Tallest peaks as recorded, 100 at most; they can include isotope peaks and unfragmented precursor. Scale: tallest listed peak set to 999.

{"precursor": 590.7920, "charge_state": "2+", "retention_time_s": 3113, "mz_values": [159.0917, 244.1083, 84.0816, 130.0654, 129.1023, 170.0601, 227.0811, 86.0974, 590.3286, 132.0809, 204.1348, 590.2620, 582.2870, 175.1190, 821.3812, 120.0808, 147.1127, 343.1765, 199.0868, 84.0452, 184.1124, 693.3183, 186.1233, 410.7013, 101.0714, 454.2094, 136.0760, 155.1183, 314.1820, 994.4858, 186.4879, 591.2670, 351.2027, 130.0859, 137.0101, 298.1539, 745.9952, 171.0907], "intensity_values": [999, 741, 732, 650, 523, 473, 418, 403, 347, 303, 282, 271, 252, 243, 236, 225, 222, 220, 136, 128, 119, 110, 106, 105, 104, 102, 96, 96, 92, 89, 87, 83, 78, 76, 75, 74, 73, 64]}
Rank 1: WGVQQSSGFGK (confidence 0.99)
Modifications: none
Molecular formula: C53H77N15O16
Calculated mass: 1179.5673 Da
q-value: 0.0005
Observed mass: 1179.569 Da
Order taken from the database: W1-G2, S6-G8
Marked peaks: 159.09 imm(W), 244.11 b2, 84.08 imm(K-NH3), 129.10 y1-H2O, 204.13 y2, 582.29 y6, 821.38 y8-NH3, 120.08 imm(F), 147.11 y1, 343.18 b3, 84.05 imm(Q-NH3), 693.32 y7-NH3, 186.12 y2-H2O, 410.70 y8-H2O²⁺, 101.07 imm(Q), 454.21 b4-NH3, 351.20 y3, 130.09 y1-NH3

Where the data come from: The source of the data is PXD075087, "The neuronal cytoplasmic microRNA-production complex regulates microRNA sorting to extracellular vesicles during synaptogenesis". Source species: Rattus norvegicus. Cleavage enzyme: trypsin. Analysis was carried out on Q Exactive Plus.